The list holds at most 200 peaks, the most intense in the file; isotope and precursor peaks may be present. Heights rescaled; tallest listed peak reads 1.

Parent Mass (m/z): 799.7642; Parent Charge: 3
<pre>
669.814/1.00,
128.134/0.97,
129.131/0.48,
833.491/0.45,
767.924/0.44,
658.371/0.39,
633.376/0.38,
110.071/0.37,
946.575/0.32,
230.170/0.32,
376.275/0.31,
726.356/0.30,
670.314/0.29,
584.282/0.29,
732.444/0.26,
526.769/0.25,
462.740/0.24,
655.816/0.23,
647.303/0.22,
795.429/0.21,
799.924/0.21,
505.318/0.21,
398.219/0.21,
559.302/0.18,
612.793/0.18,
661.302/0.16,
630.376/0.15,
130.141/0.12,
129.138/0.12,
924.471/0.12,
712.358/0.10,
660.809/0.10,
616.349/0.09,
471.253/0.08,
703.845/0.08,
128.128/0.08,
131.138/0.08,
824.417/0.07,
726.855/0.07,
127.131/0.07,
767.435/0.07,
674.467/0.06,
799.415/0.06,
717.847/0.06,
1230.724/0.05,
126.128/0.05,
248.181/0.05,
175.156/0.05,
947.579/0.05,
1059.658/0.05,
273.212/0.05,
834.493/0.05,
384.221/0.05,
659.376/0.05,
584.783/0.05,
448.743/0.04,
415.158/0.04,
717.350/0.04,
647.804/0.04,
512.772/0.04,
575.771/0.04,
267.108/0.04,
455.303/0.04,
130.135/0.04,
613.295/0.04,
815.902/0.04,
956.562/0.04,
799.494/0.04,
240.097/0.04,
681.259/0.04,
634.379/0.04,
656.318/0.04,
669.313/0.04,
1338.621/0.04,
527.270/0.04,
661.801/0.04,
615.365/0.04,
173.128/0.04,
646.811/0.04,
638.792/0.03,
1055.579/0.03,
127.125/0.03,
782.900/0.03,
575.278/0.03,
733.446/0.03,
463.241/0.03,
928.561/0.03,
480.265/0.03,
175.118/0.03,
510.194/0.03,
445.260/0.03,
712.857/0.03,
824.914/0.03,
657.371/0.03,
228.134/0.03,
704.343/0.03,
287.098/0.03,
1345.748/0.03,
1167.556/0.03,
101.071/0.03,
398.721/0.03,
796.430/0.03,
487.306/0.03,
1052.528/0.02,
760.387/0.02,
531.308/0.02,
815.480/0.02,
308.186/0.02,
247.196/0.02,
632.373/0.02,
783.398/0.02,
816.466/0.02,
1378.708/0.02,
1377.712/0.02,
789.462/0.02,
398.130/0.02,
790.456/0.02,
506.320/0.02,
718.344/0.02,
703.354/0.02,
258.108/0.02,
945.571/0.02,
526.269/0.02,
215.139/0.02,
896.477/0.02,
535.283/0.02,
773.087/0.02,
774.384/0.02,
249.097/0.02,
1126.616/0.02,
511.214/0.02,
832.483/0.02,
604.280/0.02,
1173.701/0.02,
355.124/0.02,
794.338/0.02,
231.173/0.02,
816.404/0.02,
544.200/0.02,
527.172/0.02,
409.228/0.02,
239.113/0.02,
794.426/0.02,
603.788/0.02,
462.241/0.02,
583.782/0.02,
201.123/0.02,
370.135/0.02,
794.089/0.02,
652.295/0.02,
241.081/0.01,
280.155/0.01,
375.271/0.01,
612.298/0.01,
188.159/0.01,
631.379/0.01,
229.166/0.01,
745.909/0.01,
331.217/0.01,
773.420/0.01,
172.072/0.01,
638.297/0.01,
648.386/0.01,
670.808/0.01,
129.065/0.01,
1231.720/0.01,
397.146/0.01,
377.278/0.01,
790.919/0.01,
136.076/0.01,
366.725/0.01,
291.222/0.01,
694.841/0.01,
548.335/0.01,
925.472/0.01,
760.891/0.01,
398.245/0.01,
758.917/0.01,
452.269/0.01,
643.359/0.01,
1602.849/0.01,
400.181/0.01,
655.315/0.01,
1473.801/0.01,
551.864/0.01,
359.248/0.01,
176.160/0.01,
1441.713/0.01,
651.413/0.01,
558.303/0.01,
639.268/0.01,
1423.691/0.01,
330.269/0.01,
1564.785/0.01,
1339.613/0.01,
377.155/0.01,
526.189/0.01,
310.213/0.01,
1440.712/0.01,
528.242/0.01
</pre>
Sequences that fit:
#1 (+229.16)-TNNVHEQDGNILTVQEK(+229.16) | 99%
PTMs: a TMT 6/10/11-plex tag on the N-terminus and a TMT 6/10/11-plex tag on K17
Calculated monoisotopic mass: 2396.2701 Da
Precursor error: +0.3 ppm
Intensity explained: 77%
Cleavages seen: 16 of 16
Protein: Bromodomain protein, putative (PF3D7_0110500, Q8I240)
Protein positions: 1781-1797
Species: Plasmodium falciparum
Measured neutral mass: 2396.271 Da
Order not fixed by the main ion series: none
Identified fragments:
101.071: Imm-Q
110.071: Imm-H
126.128: reporter ion
127.125: reporter ion
127.131: reporter ion
128.128: reporter ion
128.134: reporter ion
129.131: reporter ion
129.138: reporter ion
130.135: reporter ion
130.141: reporter ion
131.138: reporter ion
172.072: int(GN)
173.128: int(TV-CO)
201.123: int(TV)
215.139: int(LT)
228.134: int(NI)
230.170: whole tag
231.173: whole tag isotope
239.113: int(HE-CO)
240.097: int(EQ-H2O)
249.097: int(HE-H2O)
258.108: int(EQ)
267.108: int(HE)
287.098: int(DGN)
308.186: y3-H2O^2
331.217: b1
359.248: y1-NH3
366.725: y4^2
376.275: y1
377.278: y1 isotope
398.219: b5^2
398.721: b5^2 isotope
400.181: int(DGNI)
415.158: int(QDGN)
445.260: b2
462.740: b6^2
463.241: b6^2 isotope
487.306: y2-H2O
505.318: y2
506.320: y2 isotope
510.194: int(HEQD)
526.769: b7^2
527.270: b7^2 isotope
531.308: a3
559.302: b3
575.278: b8-H2O^2
575.771: b8-NH3^2
584.282: b8^2
584.783: b8^2 isotope
603.788: b9-H2O^2
604.280: b9-NH3^2
612.793: b9^2
613.295: b9^2 isotope
615.365: y3-H2O
616.349: y3-NH3
630.376: a4
631.379: a4 isotope
633.376: y3
634.379: y3 isotope
658.371: b4
659.376: b4 isotope
660.809: b10-H2O^2
661.302: b10-NH3^2
661.801: b10-NH3^2 isotope
669.814: b10^2
670.314: b10^2 isotope
717.350: b11-H2O^2
717.847: b11-NH3^2
718.344: b11-NH3^2 isotope
726.356: b11^2
726.855: b11^2 isotope
732.444: y4
733.446: y4 isotope
767.435: a5
774.384: b12-NH3^2
782.900: b12^2
783.398: b12^2 isotope
794.089: parent-NH3^3
794.426: parent-NH3^3 isotope
795.429: b5
796.430: b5 isotope
815.480: y5-H2O
816.466: y5-NH3
824.417: b13-H2O^2
824.914: b13-H2O^2 isotope
833.491: y5
834.493: y5 isotope
896.477: a6
924.471: b6
925.472: b6 isotope
928.561: y6-H2O
946.575: y6
947.579: y6 isotope
1052.528: b7
1059.658: y7
1167.556: b8
1173.701: y8
1230.724: y9
1231.720: y9 isotope
1338.621: b10
1339.613: b10 isotope
1345.748: y10
1473.801: y11
1564.785: b12
1602.849: y12

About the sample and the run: The biological source of the sample is Plasmodium falciparum. The study characterises the rhoptry protein ARO and its interacting protein AIP in Plasmodium falciparum and their role in red blood cell invasion. Proximity biotinylation (DiQ-BioID) was used: parasites expressing PfAIP-2xFKBP-GFP and a mCherry-FRB-BirA* ligase were split into rapalog-treated and untreated cultures, biotinylated proteins were enriched and compared by TMT labelling. Sample conditions: material: schizont-infected erythrocytes; genotype: PfAIP-2xFKBP-GFP with mCherry-FRB-BirA* ligase; extract: streptavidin enrichment of biotinylated proteins; method: TMT labelling, nanoLC-MS/MS Q Exactive Plus, positive DDA; mixed samples: rapalog-treated and untreated. The peptides come from proteins digested with trypsin.